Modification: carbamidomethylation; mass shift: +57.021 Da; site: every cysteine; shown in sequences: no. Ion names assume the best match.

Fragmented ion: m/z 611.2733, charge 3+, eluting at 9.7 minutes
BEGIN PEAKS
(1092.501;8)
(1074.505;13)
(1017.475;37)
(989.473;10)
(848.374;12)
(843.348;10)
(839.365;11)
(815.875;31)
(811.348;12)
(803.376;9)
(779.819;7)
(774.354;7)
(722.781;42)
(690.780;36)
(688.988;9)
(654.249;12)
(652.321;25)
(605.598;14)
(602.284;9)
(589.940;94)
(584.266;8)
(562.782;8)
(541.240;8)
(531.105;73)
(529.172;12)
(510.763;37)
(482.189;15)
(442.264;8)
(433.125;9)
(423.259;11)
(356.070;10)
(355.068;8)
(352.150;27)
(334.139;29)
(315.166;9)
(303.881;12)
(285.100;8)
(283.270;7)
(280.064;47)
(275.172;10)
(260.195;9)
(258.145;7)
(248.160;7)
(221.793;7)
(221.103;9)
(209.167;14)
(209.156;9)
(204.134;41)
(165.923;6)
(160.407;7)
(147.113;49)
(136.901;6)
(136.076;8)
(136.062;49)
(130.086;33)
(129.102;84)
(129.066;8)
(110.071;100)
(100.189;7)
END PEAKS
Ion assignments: 147.113 [y1 +K], 275.172 [y2 +Q], 652.321 [y10^2+], 774.354 [y12^2+ +ED], 285.100 [b2 +HM(ox)], 529.172 [b4 +ED], 722.781 [b11^2+], 843.348 [b13^2+ +IQ], 129.102 [y1-H2O], 130.086 [y1-NH3], 258.145 [y2-NH3], 839.365 [y13-NH3^2+], 221.103 [b2-CH4SO], 589.940 [precursor-CH4SO^3+], 605.598 [precursor-NH3^3+], 110.071 [imm(H)], 136.076 [imm(Y)]
Leading candidate: HM(ox)EDYHTDRQDIQK
Probability: 90%
PTMs: oxidation on M2
Chemical formula: C75H114N24O28S
Explained intensity: 43%
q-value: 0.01
Source protein: Rho guanine nucleotide exchange factor 7 (ARHGEF7, Q14155)
Species: Homo sapiens
Measured neutral mass: 1830.798 Da

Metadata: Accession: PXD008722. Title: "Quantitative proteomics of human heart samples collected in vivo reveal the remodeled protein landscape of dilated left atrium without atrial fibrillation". This one is from Homo sapiens. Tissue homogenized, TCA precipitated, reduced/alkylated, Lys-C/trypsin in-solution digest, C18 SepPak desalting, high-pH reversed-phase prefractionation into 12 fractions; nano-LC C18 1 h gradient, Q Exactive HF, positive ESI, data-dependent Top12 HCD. The sample: material: right atrium biopsy; clinical group: mitral valve regurgitation; fraction: 5. Digestion protease: trypsin. Fragmented by HCD.